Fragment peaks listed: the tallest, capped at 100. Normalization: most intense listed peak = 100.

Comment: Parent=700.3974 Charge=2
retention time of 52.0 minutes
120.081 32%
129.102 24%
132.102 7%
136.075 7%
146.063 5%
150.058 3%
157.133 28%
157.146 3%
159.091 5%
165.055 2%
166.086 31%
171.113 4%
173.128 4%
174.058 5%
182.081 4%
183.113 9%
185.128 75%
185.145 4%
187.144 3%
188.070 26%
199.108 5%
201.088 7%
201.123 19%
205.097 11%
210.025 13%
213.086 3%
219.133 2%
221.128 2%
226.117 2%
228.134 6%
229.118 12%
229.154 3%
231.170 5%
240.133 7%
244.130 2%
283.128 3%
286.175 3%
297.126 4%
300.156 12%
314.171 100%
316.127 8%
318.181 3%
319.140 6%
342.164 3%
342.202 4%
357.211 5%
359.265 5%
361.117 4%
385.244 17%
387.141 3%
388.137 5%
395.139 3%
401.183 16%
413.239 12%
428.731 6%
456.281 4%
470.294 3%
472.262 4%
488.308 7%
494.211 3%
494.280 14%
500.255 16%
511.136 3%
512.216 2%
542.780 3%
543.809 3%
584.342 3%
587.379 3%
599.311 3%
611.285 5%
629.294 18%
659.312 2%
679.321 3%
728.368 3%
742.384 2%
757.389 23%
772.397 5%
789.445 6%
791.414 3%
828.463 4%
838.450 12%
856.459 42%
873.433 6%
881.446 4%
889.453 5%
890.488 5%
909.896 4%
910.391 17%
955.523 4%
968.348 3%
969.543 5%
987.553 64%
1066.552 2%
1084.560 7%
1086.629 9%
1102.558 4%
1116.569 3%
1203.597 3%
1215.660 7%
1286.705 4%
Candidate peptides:
1. LAEVPTMAVEKVL | 99%
Modified residues: none; Molecular formula: C63H110N14O19S; Error: +0.7 ppm; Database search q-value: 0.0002; Measured neutral mass: 1398.780 Da; Order taken from the database: none
Labelled peaks: y1 at 132.102, y2 at 231.170, y3 at 359.265, y4 at 488.308, y5 at 587.379, y7 at 789.445, y8 at 890.488, y9 at 987.553, y9++ at 494.280, y10 at 1086.629, y10++ at 543.809, y11 at 1215.660, y12 at 1286.705, b2 at 185.128, b3 at 314.171, b4 at 413.239, b7 at 742.384, y4-H2O at 470.294, y9-H2O at 969.543, a2 at 157.133, a3 at 286.175, a4 at 385.244, internal-AEV at 300.156, internal-VEK at 357.211, internal-PTMA at 401.183, internal-VEKV at 456.281, internal-PTMAV at 500.255, internal-PTMAVE at 629.294

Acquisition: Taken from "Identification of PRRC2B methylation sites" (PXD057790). Sample: Homo sapiens. Recorded for this sample: strain: HEK 293T; extract: chymotrypsin digest. Proteins were proteolysed with chymotrypsin. MS/MS on Q Exactive, fragmentation by HCD.